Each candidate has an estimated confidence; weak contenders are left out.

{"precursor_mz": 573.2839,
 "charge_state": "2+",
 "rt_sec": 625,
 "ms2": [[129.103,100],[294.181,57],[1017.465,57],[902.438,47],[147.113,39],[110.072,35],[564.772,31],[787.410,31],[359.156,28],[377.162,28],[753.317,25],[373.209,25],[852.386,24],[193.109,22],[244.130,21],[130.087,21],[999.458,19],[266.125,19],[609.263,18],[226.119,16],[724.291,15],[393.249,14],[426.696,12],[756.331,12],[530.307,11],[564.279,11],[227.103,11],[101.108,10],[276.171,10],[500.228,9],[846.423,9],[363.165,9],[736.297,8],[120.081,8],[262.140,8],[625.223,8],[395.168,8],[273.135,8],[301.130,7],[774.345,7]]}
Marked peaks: 101.108 = a1, 110.072 = imm H, 120.081 = imm F, 129.103 = y1-H2O, 130.087 = y1-NH3, 147.113 = y1, 226.119 = b2-H2O, 227.103 = b2-NH3, 244.130 = b2, 266.125 = QH internal, 276.171 = y2-H2O, 294.181 = y2, 359.156 = b3, 377.162 = b6²⁺, 393.249 = y3, 395.168 = EQH internal, 426.696 = b7²⁺, 500.228 = b8²⁺, 530.307 = y4, 564.279 = prec-H2O²⁺, 564.772 = prec-NH3²⁺, 736.297 = b6-NH3, 753.317 = b6, 787.410 = y6, 852.386 = b7, 902.438 = y7, 999.458 = b8, 1017.465 = y8
Putative IDs:
#1 KDN[+0.9840]EQHVFK (prob. 99%)
Modified residues: deamidation on N3; Monoisotopic mass: 1144.5513 Da; Intensity explained: 83%; Protein match: Complement factor B (CFB, P00751); Taxon: Homo sapiens; Observed mass: 1144.553 Da; Order taken from the database: E4-Q5

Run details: The sample comes from Homo sapiens. Plasma proteomes of obese participants were profiled longitudinally across 8 weeks of low-calorie diet weight loss and one year of weight maintenance, with seven visits per participant measured in quadruplicate. Additional deeply depleted plasma samples from healthy donors were measured to build a peptide library for identification transfer. Sample conditions: material: blood plasma. Enzyme: trypsin. The fragmentation method was HCD.